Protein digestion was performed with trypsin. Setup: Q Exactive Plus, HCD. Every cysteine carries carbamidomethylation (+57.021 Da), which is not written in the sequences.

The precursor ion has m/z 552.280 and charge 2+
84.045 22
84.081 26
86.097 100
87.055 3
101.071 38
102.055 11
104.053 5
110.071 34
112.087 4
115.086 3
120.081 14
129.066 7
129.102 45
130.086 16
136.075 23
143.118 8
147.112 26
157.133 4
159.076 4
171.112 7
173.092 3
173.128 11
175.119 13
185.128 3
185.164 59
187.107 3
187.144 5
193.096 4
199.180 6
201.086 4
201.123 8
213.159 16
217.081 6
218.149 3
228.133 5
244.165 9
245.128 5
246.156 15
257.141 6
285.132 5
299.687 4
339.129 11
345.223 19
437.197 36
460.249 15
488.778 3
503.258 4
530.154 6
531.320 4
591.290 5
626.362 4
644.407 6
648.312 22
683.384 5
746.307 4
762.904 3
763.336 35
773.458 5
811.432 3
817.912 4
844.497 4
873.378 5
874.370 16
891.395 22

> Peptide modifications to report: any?
None.

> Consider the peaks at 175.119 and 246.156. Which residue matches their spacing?
The residue matching the gap of 71.037 is alanine (A), residue mass 71.037.

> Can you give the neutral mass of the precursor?
1102.545 Da = 2 × (m/z − 1.00728).

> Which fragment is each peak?
ion	m/z
immonium Q-NH3	84.045
immonium L/I	86.097
immonium Q	101.071
immonium M	104.053
immonium R-NH3	112.087
internal VA-CO	143.118
internal VA	171.112
y1	175.119
a2	185.164
b2	213.159
internal VQ	228.133
y2	246.156
y3	345.223
y8-H2O²⁺	437.197
y4	460.249
y5	591.290
y6	648.312
y7-NH3	746.307
y7	763.336
y8-H2O	873.378
y8-NH3	874.370
y8	891.395

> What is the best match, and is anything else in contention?
1. LVQDGMDVAR 0.99

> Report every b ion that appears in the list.
b2.